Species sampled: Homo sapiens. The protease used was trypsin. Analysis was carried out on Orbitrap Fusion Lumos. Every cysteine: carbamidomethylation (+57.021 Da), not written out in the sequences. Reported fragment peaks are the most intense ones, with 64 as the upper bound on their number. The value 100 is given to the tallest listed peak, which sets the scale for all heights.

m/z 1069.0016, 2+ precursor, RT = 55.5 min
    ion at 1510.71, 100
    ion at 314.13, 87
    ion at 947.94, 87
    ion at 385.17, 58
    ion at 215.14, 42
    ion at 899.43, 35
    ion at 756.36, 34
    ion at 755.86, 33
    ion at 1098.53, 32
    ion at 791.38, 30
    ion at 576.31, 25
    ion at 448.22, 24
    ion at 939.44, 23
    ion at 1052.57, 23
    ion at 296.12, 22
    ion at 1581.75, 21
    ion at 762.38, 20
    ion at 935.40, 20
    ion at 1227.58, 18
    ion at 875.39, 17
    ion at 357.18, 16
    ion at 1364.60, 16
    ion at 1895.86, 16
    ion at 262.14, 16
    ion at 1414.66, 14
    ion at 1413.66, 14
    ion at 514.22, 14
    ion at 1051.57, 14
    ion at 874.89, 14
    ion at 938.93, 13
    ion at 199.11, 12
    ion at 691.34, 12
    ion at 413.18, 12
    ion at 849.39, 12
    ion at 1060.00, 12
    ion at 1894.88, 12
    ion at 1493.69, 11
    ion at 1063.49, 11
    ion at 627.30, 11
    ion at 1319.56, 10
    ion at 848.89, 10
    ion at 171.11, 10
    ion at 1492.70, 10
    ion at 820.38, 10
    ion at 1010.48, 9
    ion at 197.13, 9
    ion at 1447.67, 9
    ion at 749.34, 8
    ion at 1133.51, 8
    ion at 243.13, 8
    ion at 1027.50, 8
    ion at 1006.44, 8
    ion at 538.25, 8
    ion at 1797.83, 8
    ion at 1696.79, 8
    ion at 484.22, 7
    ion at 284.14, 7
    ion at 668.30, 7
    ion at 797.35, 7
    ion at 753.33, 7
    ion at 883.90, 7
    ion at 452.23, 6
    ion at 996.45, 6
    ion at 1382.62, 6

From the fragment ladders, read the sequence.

Precursor: m/z 1069.0016; charge: 2+; neutral mass: 2135.989 Da.

Here is the y series, read from the C-terminus and starting from water plus a proton (19.018):
y2 262.14: +243.12 = a gap (could be D + K, or R + S, in either order)
y3 448.22: +186.08 = W
y4 576.31: +128.09 = K
y5 691.34: +115.03 = D
y6 762.38: +71.04 = A
y7 899.43: +137.05 = H
y8 1027.50: +128.07 = Q
y9 1098.53: +71.03 = A
y10 1227.58: +129.05 = E
y11 1413.66: +186.08 = W
y12 1510.71: +97.05 = P
y13 1581.75: +71.04 = A
y14 1696.79: +115.04 = D
y15 1797.83: +101.04 = T
y16 1894.88: +97.05 = P
What is left from the last y ion to MH+: 242.12 = a gap (could be E + L/I, or N + Q, in either order)

b series, N-terminal end first, starting from the mass of a proton (1.007):
b2 243.13: +242.12 = a gap (could be E + L/I, or K + N, in either order)
b? 627.30: +384.17 = an unread stretch

The steps fix [242.12]PTDAPWEAQHADKW[243.12], where a mass stands for residues that they leave open.

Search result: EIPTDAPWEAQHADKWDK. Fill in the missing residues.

EI weighs 242.127, for the gap of 242.12.
DK weighs 243.122, for the gap of 243.12.
Whole peptide: calculated 2135.991 Da, measured 2135.989.

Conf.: near certain
Ion assignments: y12 at 1510.71 | internal PTD at 314.13 | y16(2+) at 947.94 | internal PTDA at 385.17 | a2 at 215.14 | y7 at 899.43 | y12(2+) M+1 at 756.36 | y12(2+) at 755.86 | y9 at 1098.53 | y13(2+) at 791.38 | y4 at 576.31 | y3 at 448.22 | y16-NH3(2+) at 939.44 | internal PTD-H2O at 296.12 | y13 at 1581.75 | y6 at 762.38 | y10 at 1227.58 | y2 at 262.14 | y11 M+1 at 1414.66 | y11 at 1413.66 | y16-H2O(2+) at 938.93 | internal PT at 199.11 | y5 at 691.34 | internal PWE at 413.18 | y14(2+) M+1 at 849.39 | prec-H2O(2+) at 1060.00 | y16 at 1894.88 | y12-NH3 at 1493.69 | b6 at 627.30 | y14(2+) at 848.89 | internal PT-CO at 171.11 | y12-H2O at 1492.70 | y8-NH3 at 1010.48 | internal PWEAQH at 749.34 | b2 at 243.13 | y8 at 1027.50 | b5-H2O at 538.25 | y15 at 1797.83 | y14 at 1696.79 | internal APWE at 484.22 | internal PTDAPW at 668.30 | internal HADK at 452.23